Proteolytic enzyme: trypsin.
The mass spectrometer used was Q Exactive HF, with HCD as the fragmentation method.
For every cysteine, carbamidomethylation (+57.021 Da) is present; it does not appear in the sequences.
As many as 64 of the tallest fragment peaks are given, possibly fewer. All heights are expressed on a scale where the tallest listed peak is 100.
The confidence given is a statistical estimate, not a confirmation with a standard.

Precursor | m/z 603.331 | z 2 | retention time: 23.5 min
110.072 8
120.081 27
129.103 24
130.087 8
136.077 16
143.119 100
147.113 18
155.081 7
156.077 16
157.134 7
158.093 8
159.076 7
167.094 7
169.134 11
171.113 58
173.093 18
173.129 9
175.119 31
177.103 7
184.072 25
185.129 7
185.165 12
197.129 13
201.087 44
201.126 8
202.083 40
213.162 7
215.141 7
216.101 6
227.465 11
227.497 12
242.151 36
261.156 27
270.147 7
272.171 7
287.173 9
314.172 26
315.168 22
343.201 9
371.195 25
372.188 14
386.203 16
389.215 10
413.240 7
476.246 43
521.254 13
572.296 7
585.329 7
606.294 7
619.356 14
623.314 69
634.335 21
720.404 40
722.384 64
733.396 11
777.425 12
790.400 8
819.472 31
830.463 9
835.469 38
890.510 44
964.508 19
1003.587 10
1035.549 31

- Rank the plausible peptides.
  {"GIAELVFSQNK": 0.99}

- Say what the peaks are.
  143.119 -> a2, 623.314 -> y5, 722.384 -> y6, 171.113 -> b2, 201.087 -> internal-AE, 476.246 -> y4, 835.469 -> y7, 242.151 -> b3, 1035.549 -> y9, 261.156 -> y2, 120.081 -> imm. F, 314.172 -> internal-IAE, 371.195 -> b4, 129.103 -> y1-H2O, 964.508 -> y8, 147.113 -> y1, 173.093 -> internal-AE-CO, 372.188 -> y3-NH3, 185.165 -> internal-LV-CO, 389.215 -> y3, 343.201 -> a4, 130.087 -> y1-NH3, 213.162 -> internal-LV, 157.134 -> internal-IA-CO, 185.129 -> internal-IA, 606.294 -> y5-NH3, 413.240 -> internal-AELV

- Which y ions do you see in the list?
  y1, y2, y3, y4, y5, y6, y7, y8 and y9.